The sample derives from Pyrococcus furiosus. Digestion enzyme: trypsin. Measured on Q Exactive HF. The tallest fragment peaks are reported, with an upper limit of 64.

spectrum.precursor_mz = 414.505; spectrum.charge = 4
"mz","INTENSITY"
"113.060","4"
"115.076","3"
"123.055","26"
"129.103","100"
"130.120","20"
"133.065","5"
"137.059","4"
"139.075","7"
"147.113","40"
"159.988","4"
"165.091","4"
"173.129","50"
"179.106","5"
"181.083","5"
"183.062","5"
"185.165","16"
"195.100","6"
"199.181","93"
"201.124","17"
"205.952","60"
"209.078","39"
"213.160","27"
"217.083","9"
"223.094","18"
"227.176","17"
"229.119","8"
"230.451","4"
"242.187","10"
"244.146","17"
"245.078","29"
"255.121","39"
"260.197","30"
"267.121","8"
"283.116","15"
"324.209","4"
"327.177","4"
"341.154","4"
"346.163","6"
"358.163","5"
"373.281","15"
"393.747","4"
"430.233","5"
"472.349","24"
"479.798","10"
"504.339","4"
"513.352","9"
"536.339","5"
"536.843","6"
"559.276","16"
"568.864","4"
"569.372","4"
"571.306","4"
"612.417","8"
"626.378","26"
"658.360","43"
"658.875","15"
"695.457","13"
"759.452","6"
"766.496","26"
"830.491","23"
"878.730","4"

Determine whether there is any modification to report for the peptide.
Yes. Modification list: oxidation on M9.

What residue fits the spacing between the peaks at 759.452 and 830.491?
Taking the difference yields 71.039, in agreement with alanine (A), residue mass 71.037.

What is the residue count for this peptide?
The peptide is 14 residues long.

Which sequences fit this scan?
LLLDELKAM[Oxidation]VIRPK
Conf.: 0.99

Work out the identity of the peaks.
129.103  y1-H2O
199.181  a2
147.113  y1
766.496  y7-CH4SO
830.491  y7
227.176  b2
695.457  y6-CH4SO
479.798  y8 2+
513.352  y4
612.417  y5
536.843  y9 2+ M+1
759.452  y6
536.339  y9 2+
358.163  internal-LDE
504.339  y9-CH4SO 2+

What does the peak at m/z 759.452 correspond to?
The ion observed at m/z 759.452 is y6. It represents the last 6 residues (MVIRPK), charge 1+.